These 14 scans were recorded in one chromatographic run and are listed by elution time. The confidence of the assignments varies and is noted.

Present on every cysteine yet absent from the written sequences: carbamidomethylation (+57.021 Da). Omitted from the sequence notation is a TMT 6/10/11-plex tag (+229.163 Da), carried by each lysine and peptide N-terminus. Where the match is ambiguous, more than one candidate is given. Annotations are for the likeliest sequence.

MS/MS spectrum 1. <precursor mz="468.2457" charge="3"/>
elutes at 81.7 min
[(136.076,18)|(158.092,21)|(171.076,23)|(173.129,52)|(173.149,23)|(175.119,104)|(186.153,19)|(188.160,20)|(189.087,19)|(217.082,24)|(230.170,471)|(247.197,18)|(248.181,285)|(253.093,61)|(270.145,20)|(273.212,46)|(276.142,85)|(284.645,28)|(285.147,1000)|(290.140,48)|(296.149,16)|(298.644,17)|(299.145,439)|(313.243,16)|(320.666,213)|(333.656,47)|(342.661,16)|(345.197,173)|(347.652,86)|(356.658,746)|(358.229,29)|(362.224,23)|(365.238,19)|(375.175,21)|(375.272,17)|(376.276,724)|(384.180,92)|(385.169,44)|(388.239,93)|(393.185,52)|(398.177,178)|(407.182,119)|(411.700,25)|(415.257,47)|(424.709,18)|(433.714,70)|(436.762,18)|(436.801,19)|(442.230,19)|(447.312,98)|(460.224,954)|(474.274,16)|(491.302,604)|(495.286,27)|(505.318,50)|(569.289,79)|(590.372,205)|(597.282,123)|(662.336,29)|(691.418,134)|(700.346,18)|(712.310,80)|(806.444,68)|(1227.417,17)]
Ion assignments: y1 (376.28), y2 (491.30), y3 (590.37), y4 (691.42), y5 (806.44), b1 (345.20), b2 (460.22), b3 (597.28), b3++ (299.15), b4 (712.31), b4++ (356.66), b5++ (407.18), y2-NH3 (474.27), b3-H2O++ (290.14), b4-H2O++ (347.65), b5-H2O++ (398.18), a3 (569.29), int(DT-CO) (189.09), int(DT) (217.08), int(DH) (253.09), intact tag (230.17)
Candidates, best first: {"DDHDTVDK": "secure"}
Modifications: only the fixed ones | Calculated mass: 1401.7142 Da | Error: +0.8 ppm | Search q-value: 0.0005 | Protein match: Heterogeneous nuclear ribonucleoprotein A3 (HNRNPA3, P51991)

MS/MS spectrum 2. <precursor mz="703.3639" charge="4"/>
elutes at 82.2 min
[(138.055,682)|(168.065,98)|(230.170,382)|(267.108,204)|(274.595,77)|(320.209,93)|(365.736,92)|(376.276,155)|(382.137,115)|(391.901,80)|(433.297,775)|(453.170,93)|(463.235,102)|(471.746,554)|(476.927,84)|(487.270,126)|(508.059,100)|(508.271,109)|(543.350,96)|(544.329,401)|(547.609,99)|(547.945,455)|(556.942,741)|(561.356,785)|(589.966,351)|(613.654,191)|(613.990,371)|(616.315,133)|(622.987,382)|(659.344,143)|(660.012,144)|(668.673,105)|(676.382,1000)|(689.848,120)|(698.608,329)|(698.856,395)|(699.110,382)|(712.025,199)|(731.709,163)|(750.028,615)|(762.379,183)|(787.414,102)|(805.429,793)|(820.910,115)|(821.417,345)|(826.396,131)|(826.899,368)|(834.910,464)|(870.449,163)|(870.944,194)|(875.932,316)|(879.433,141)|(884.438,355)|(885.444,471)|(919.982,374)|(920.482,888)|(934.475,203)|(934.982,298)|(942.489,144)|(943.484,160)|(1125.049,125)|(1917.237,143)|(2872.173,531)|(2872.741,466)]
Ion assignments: y1 (376.28), y2 (433.30), y3 (561.36), y4 (676.38), y5 (805.43), y6 (942.49), y6++ (471.75), y16+++ (731.71), b3 (487.27), b4 (616.32), b12++ (834.91), b12+++ (556.94), b13++ (884.44), b13+++ (589.97), b14+++ (622.99), b15+++ (668.67), b17+++ (750.03), y3-NH3 (544.33), y5-H2O (787.41), y6-NH3++ (463.24), b12-NH3++ (826.40), b13-NH3++ (875.93), prec-NH3++++ (698.61), int(HE) (267.11), int(HED) (382.14), intact tag (230.17), prec-NH3++++ 13C (698.86), prec-NH3++++ 13C2 (699.11), b12-NH3++ 13C (826.90)
Candidates, best first: {"AGEEERRQPQEEVVHEDQGK isolated at M+2": "secure"}
Modifications: only the fixed ones | Calculated mass: 2807.4204 Da | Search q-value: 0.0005 | Protein match: LIM domain only protein 7 (LMO7, Q8WWI1)

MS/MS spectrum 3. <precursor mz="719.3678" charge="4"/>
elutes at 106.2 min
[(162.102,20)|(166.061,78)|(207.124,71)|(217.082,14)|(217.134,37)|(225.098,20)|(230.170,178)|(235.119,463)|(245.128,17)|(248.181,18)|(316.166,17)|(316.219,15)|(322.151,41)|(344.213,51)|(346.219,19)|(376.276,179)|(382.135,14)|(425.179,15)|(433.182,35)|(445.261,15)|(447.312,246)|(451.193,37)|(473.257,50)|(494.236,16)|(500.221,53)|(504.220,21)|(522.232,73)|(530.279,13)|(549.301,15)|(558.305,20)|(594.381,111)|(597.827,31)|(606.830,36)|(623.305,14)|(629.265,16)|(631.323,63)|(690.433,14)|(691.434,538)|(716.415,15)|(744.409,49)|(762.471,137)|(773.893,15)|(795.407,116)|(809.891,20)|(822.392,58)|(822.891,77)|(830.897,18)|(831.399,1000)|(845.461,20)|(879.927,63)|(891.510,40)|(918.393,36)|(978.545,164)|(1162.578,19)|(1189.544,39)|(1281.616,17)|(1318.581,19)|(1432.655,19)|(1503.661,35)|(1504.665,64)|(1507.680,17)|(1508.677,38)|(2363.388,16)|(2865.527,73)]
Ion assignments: y1 (376.28), y2 (447.31), y3 (594.38), y4 (691.43), y4++ (346.22), y5 (762.47), y6 (891.51), y7 (978.55), y8++ (558.31), y9++ (606.83), b1 (344.21), b2 (473.26), b3 (530.28), b4 (631.32), b5 (744.41), b6 (845.46), b9 (1162.58), b13++ (773.89), b14++ (831.40), b15++ (879.93), y8-H2O++ (549.30), y9-H2O++ (597.83), b14-H2O++ (822.39), b14-NH3++ (822.89), a1 (316.22), a2 (445.26), a5 (716.42), int(PH-CO) (207.12), int(SE) (217.08), int(PF-CO) (217.13), int(HS) (225.10), int(PH) (235.12), int(PF) (245.13), int(APF) (316.17), int(PHS) (322.15), int(HSEA) (425.18), int(PHSE) (451.19), int(PHSEA) (522.23), intact tag (230.17)
Candidates, best first: {"NEGTITTSENRGGDPHSEAPFAK isolated at M+1": "secure"}
Modifications: only the fixed ones | Calculated mass: 2872.4357 Da | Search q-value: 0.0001 | Protein match: Nesprin-2 (SYNE2, Q8WXH0)

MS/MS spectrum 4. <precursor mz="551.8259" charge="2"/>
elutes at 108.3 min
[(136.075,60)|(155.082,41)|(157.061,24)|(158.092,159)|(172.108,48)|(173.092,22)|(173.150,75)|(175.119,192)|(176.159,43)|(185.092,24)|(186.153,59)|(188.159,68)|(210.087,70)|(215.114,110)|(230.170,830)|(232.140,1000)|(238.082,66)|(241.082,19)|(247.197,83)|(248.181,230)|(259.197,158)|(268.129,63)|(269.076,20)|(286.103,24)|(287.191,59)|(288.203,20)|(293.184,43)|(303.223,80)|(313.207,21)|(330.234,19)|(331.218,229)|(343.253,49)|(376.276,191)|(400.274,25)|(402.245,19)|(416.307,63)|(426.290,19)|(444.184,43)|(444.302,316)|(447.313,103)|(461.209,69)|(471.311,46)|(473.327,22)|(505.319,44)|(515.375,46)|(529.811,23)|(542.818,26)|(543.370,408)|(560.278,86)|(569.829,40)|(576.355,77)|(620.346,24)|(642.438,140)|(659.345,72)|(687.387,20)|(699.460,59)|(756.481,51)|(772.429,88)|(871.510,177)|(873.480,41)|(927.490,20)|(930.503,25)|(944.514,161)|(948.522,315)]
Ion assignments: y1 (175.12), y2 (232.14), y5 (461.21), y6 (560.28), y7 (659.35), y8 (772.43), b1 (331.22), b2 (444.30), b3 (543.37), b4 (642.44), b5 (699.46), b6 (756.48), b7 (871.51), y1-NH3 (158.09), y2-NH3 (215.11), y5-NH3 (444.18), b2-H2O (426.29), a1 (303.22), a2 (416.31), a3 (515.38), prec-H2O++ (542.82), intact tag (230.17)
Candidates, best first: {"TLVVGGDGR": "secure"}
Modifications: only the fixed ones | Calculated mass: 1101.6345 Da | Error: +2.5 ppm | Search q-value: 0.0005 | Protein match: Phosphoglucomutase-1 (PGM1, P36871)

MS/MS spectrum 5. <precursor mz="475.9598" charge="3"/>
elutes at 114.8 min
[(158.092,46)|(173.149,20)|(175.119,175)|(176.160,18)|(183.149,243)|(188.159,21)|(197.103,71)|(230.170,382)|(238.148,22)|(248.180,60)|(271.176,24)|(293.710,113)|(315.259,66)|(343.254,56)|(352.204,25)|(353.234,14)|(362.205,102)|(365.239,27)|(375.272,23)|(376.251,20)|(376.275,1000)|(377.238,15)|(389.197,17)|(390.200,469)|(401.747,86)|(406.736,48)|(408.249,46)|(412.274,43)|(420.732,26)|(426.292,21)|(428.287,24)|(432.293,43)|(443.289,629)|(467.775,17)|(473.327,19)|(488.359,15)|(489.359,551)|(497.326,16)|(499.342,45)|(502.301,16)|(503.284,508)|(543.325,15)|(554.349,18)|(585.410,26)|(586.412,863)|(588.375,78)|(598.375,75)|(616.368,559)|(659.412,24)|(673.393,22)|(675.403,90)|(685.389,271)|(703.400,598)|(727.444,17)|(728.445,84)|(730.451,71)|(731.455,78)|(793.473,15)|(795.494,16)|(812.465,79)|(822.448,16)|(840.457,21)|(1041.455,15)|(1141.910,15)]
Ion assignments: y1 (376.28), y2 (489.36), y3 (586.41), y3++ (293.71), b1 (390.20), b2 (503.28), b3 (616.37), b4 (703.40), b5 (840.46), b5++ (420.73), y5-NH3 (793.47), b4-H2O (685.39), b5-H2O (822.45), a1 (362.21), a3 (588.38), a4 (675.40), a5 (812.47), intact tag (230.17)
Candidates, best first: {"CILSHPIK": "secure"}
Modifications: only the fixed ones | Calculated mass: 1424.8579 Da | Error: -0.3 ppm | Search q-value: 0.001

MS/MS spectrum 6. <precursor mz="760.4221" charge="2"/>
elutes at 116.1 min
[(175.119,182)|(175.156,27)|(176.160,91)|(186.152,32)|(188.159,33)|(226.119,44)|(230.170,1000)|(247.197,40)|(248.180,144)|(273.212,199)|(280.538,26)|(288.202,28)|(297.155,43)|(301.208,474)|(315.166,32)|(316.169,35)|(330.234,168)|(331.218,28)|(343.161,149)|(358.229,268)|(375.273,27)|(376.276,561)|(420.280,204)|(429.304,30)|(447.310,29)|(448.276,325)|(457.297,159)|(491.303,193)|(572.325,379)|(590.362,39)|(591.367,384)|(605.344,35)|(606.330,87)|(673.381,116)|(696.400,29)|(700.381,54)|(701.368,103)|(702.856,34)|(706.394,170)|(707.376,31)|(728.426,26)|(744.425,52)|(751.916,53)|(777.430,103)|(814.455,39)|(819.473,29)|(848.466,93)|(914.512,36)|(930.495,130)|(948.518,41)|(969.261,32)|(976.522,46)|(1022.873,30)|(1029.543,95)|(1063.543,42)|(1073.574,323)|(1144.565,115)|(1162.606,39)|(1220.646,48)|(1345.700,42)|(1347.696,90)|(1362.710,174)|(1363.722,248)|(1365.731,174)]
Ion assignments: y1 (376.28), y2 (491.30), y3 (605.34), y4 (706.39), y5 (819.47), y6 (948.52), y7 (1063.54), y8 (1162.61), b1 (358.23), b2 (457.30), b3 (572.33), b4 (701.37), b5 (814.46), b7 (1029.54), b8 (1144.57), a1 (330.23), a2 (429.30), prec-NH3++ (751.92), intact tag (230.17)
Candidates, best first: {"QVDQ[+0.9840]LTNDK": "probable", "QVDQLTN[+0.9840]DK": "outside chance"}
Modifications: deamidation on Q4 | Calculated mass: 1518.8295 Da | Error: +0.1 ppm | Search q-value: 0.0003 | Protein match: Vimentin (VIM, P08670)

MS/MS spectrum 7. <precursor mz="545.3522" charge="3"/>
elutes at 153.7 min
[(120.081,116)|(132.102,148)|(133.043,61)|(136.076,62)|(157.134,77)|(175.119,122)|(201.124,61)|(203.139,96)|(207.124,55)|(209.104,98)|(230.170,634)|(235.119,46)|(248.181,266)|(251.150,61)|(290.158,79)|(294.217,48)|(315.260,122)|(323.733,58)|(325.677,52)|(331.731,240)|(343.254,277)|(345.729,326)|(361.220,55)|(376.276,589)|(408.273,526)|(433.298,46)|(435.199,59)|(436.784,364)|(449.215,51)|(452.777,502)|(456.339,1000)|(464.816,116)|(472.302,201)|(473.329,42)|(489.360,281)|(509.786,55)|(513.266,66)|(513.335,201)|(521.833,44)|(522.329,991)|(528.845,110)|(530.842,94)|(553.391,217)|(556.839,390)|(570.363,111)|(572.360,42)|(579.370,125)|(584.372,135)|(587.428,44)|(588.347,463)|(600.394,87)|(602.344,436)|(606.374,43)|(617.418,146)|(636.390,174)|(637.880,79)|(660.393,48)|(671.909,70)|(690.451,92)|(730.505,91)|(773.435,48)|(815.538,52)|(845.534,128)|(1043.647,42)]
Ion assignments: y1 (376.28), y2 (489.36), y3 (617.42), y4 (730.51), y5 (845.53), b1 (343.25), b2 (456.34), b3 (553.39), b4 (690.45), b4++ (345.73), b6++ (452.78), y3-NH3 (600.39), a1 (315.26), int(PHVD) (449.22), intact tag (230.17)
Candidates, best first: {"ILPHVDIQLK": "secure"}
Modifications: only the fixed ones | Calculated mass: 1633.0333 Da | Error: +0.9 ppm | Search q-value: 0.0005 | Protein match: Isocitrate dehydrogenase [NADP], mitochondrial (IDH2, P48735)

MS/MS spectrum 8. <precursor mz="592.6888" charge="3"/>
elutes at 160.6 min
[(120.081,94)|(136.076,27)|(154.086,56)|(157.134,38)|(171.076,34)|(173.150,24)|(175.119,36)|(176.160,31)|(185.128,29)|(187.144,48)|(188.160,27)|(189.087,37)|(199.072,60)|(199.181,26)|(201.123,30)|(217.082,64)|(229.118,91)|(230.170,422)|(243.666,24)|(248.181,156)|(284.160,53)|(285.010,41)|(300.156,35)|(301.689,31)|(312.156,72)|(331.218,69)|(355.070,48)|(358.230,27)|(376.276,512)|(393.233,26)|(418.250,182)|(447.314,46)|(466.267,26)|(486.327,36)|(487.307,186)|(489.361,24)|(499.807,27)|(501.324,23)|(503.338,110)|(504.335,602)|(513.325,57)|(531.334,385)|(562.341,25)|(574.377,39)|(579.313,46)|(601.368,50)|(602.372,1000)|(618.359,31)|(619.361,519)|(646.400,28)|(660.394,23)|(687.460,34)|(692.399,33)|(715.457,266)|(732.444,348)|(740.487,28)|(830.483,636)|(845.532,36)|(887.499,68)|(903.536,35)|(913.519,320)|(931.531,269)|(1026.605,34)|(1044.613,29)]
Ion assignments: y1 (376.28), y2 (504.34), y3 (619.36), y4 (732.44), y5 (845.53), b1 (331.22), b2 (418.25), b3 (531.33), b4 (602.37), b5 (715.46), b6 (830.48), b7 (931.53), b8 (1044.61), y2-H2O (486.33), y2-NH3 (487.31), b3-H2O (513.33), b7-H2O (913.52), b8-H2O (1026.61), a3 (503.34), a4 (574.38), a5 (687.46), a7 (903.54), int(IA-CO) (157.13), int(IA) (185.13), int(DT-CO) (189.09), int(DT-H2O) (199.07), int(SI) (201.12), int(DT) (217.08), int(ID) (229.12), int(AID) (300.16), intact tag (230.17)
Candidates, best first: {"TSIAIDTIIN[+0.9840]QK": "secure"}
Modifications: deamidation on N10 | Calculated mass: 1775.0446 Da | Error: -0.0 ppm | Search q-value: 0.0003 | Protein match: ATP synthase F(1) complex subunit alpha, mitochondrial (ATP5F1A, P25705)

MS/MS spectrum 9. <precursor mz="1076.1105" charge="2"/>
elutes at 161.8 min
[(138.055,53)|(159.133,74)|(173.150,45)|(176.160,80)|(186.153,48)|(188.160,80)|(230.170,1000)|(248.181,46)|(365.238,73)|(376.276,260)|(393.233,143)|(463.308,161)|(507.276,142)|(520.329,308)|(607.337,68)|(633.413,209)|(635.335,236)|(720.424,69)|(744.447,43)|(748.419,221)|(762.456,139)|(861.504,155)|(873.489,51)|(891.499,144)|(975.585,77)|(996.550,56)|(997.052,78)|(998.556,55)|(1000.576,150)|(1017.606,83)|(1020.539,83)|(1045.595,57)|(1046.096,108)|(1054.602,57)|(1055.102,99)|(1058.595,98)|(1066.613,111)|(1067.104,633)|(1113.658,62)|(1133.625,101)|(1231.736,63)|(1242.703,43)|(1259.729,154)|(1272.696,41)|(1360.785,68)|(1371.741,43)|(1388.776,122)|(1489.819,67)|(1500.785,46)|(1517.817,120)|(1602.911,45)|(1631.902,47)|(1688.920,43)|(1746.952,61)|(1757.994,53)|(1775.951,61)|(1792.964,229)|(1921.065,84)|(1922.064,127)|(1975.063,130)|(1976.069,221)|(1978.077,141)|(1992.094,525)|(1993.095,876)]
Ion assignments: y1 (376.28), y2 (463.31), y3 (520.33), y4 (633.41), y5 (762.46), y6 (891.50), y7 (1020.54), y8 (1133.63), y13 (1757.99), b1 (393.23), b2 (507.28), b3 (635.34), b4 (748.42), b5 (861.50), b6 (1017.61), b8 (1259.73), b9 (1388.78), b10 (1517.82), y5-H2O (744.45), y6-H2O (873.49), y9-NH3 (1272.70), b6-NH3 (1000.58), b7-NH3 (1113.66), b8-NH3 (1242.70), b9-NH3 (1371.74), b10-NH3 (1500.79), a1 (365.24), a3 (607.34), a4 (720.42), a8 (1231.74), a9 (1360.79), a10 (1489.82), prec-H2O++ (1066.61), prec-NH3++ (1067.10), intact tag (230.17)
Candidates, best first: {"YNQLLRIEEELGSK isolated at M+1": "secure"}
Modifications: only the fixed ones | Calculated mass: 2149.2149 Da | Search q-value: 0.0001 | Protein match: Alpha-enolase (ENO1, P06733)

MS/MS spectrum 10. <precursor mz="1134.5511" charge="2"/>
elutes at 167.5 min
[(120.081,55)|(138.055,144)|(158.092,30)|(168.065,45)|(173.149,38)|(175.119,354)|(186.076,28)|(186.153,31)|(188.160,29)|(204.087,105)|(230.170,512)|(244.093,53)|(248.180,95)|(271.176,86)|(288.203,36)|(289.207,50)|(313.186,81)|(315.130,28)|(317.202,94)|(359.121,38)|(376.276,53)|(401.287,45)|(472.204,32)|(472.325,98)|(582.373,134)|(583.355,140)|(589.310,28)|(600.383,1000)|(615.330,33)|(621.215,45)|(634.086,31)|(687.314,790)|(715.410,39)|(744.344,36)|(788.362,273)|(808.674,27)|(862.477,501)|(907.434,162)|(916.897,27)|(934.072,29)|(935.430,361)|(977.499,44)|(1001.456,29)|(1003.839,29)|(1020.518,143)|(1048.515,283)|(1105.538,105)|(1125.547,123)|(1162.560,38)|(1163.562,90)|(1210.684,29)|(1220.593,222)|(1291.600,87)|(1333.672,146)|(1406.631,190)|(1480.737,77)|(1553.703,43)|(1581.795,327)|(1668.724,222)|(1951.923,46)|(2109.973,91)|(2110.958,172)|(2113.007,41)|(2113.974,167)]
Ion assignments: y1 (175.12), y2 (288.20), y3 (401.29), y4 (472.33), y5 (600.38), y6 (715.41), y7 (862.48), y8 (977.50), y10 (1163.56), y11 (1220.59), y12 (1333.67), y13 (1480.74), y14 (1581.80), b1 (317.20), b5 (687.31), b6 (788.36), b7 (935.43), b8 (1048.52), b9 (1105.54), b10 (1162.56), b11 (1291.60), b12 (1406.63), b13 (1553.70), b14 (1668.72), y1-NH3 (158.09), y2-NH3 (271.18), y5-NH3 (583.36), a1 (289.21), a7 (907.43), a8 (1020.52), prec-H2O++ (1125.55), int(DQ) (244.09), int(QAL) (313.19), int(DQA) (315.13), int(GGED) (359.12), immonium F (120.08), intact tag (230.17)
Candidates, best first: {"STN[-17.0265]GDTFLGGEDFDQALLR": "uncertain"}

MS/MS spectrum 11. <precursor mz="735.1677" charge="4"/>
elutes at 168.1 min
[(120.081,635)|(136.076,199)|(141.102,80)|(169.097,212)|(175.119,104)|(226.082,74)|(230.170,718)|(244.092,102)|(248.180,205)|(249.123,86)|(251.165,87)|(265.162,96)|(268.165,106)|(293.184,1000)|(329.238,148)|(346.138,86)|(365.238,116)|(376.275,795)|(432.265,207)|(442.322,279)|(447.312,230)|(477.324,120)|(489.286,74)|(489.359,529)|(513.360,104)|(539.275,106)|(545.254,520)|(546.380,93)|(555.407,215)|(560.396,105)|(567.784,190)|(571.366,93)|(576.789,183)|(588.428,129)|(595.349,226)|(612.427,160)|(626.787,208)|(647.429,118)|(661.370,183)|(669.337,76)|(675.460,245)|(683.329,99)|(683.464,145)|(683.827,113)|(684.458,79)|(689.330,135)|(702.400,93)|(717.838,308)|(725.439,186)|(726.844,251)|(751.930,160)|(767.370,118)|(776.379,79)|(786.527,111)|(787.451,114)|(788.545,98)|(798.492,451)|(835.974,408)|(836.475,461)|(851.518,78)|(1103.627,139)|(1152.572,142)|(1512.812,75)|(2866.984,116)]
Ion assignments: y1 (376.28), y3 (546.38), b1 (329.24), b2 (442.32), b3 (555.41), b4 (683.46), b5 (798.49), b8 (1103.63), int(VPA) (268.17), immonium F (120.08), intact tag (230.17)
Candidates, best first: {"VILQDFTGVPAVVDFAAM[+15.9949]RDAVK isolated at M+1": "favoured", "VILQDFTGVP[+15.9949]AVVDFAAMRDAVK isolated at M+1": "outside chance"}
Protein match: Cytoplasmic aconitate hydratase (ACO1, P21399)

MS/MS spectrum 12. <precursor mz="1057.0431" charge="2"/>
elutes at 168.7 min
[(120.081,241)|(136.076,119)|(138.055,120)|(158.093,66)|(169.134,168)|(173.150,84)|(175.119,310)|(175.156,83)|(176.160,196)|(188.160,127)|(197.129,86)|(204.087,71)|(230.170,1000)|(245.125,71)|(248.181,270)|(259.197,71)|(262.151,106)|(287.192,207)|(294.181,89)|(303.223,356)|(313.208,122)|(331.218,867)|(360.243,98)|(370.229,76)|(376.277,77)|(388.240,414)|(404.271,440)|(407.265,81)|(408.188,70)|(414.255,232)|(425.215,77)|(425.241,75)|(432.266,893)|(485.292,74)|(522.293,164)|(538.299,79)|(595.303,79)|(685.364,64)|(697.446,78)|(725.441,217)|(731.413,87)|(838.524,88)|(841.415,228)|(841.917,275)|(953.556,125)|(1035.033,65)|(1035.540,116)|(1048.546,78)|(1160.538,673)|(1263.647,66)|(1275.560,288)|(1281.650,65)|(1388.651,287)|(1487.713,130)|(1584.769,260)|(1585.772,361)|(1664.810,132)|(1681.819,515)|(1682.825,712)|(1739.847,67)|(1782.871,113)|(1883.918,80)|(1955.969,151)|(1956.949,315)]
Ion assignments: y1 (175.12), y2 (262.15), y3 (425.22), y4 (538.30), y5 (685.36), y10 (1160.54), y11 (1275.56), y12 (1388.65), y13 (1487.71), y14 (1584.77), y15 (1681.82), y15++ (841.42), y16 (1782.87), b1 (331.22), b2 (432.27), b5 (725.44), b6 (838.52), b7 (953.56), b11 (1281.65), y1-NH3 (158.09), y2-NH3 (245.13), y3-NH3 (408.19), y15-NH3 (1664.81), b2-H2O (414.26), b11-H2O (1263.65), a1 (303.22), a2 (404.27), a5 (697.45), int(PV-CO) (169.13), int(PV) (197.13), int(PPV) (294.18), int(PPVL) (407.27), int(PVLD) (425.24), int(PPVLD) (522.29), immonium F (120.08), immonium Y (136.08), intact tag (230.17), y15++ 13C (841.92), y14 13C (1585.77), y15 13C (1682.83)
Candidates, best first: {"TTPPVLDSD[-18.0106]GSFFLYSR": "outside chance", "TTPPVLDSDGS[-18.0106]FFLYSR": "outside chance", "TTPPVLDS[-18.0106]DGSFFLYSR": "outside chance"}
Protein match: Immunoglobulin heavy constant gamma 4 (IGHG4, P01861)

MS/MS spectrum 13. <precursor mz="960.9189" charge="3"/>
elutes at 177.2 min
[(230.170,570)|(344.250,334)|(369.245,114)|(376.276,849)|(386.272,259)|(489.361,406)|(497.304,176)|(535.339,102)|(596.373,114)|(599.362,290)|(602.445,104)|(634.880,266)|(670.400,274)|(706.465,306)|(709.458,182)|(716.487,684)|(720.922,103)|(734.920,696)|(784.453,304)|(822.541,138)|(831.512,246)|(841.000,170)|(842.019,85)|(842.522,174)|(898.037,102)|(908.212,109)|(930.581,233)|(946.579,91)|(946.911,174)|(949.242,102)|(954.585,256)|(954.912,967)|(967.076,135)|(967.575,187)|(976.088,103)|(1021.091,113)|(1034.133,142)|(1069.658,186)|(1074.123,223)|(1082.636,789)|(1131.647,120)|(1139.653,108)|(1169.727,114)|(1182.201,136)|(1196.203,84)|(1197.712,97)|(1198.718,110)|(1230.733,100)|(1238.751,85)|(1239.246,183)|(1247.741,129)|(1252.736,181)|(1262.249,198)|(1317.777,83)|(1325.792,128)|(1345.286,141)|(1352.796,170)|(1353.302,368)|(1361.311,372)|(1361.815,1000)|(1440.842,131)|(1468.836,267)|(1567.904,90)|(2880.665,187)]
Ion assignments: y1 (376.28), y2 (489.36), y3 (602.45), y4 (716.49), y5 (831.51), y6 (930.58), y10++ (706.47), y13++ (842.02), y17++ (1021.09), y21++ (1247.74), b1 (386.27), b9 (1197.71), b9++ (599.36), b10++ (634.88), b11++ (670.40), b12 (1468.84), b12++ (734.92), b13 (1567.90), b13++ (784.45), b14++ (841.00), b18++ (1082.64), b19++ (1139.65), b20++ (1196.20), b21++ (1252.74), y7-NH3 (1069.66), y14-NH3++ (898.04), y21-H2O++ (1238.75), b2-NH3 (497.30), b3-NH3 (596.37), b4-NH3 (709.46), b5-NH3 (822.54), b16-NH3++ (967.08), b18-NH3++ (1074.12), a9 (1169.73), a12 (1440.84), prec-H2O+++ (954.59), prec-NH3+++ (954.91), intact tag (230.17), y13++ 13C (842.52), b16-NH3++ 13C (967.58), b9 13C (1198.72), y21-H2O++ 13C (1239.25)
Candidates, best first: {"RQVLLSAAEAAEVILRVDNIIK isolated at M+1": "secure"}
Modifications: only the fixed ones | Calculated mass: 2878.7374 Da | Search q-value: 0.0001 | Protein match: T-complex protein 1 subunit beta (CCT2, P78371)

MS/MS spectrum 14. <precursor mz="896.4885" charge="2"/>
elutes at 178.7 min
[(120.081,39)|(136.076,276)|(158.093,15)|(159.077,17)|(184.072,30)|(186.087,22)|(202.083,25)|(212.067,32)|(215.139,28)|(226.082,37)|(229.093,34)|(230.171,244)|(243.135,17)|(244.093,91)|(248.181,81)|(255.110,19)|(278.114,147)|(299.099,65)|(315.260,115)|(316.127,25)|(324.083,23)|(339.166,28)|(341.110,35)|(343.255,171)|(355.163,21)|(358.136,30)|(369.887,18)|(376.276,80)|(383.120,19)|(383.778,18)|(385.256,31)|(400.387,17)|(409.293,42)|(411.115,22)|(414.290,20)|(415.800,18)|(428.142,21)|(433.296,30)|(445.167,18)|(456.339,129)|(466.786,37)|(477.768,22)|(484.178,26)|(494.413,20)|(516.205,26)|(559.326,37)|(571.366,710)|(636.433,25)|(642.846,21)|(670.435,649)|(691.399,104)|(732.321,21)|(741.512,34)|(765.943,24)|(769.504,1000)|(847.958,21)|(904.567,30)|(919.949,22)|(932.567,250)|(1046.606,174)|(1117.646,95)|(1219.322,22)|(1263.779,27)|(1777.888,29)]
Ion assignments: b1 (343.26), b2 (456.34), b3 (571.37), b4 (670.44), b5 (769.50), b6 (932.57), b7 (1046.61), b8 (1117.65), a1 (315.26), a5 (741.51), a6 (904.57), int(NA-CO) (158.09), int(AS) (159.08), int(SN-H2O) (184.07), int(NA) (186.09), int(SN) (202.08), int(EL-CO) (215.14), int(NE-H2O) (226.08), int(NN) (229.09), int(EL) (243.14), int(NE) (244.09), int(YN) (278.11), int(SNN) (316.13), int(NNE) (358.14), int(SNNE) (445.17), immonium Y (136.08), intact tag (230.17)
Candidates, best first: {"IIDVVYNASNNELV": "secure"}
Modifications: only the fixed ones | Calculated mass: 1790.9617 Da | Error: +0.4 ppm | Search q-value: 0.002 | Protein match: Small ribosomal subunit protein eS8 (RPS8, P62241)

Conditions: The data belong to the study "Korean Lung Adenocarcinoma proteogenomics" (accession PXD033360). Species: Homo sapiens. Experimental condition: material: lung tissue; clinical group: never-smoker lung adenocarcinoma without EGFR or ALK alteration; extract: tryptic peptides, high-pH reversed-phase fraction, global proteome; fraction: 22. The protease used was trypsin. Tandem mass spectra were obtained on Q Exactive by means of HCD fragmentation.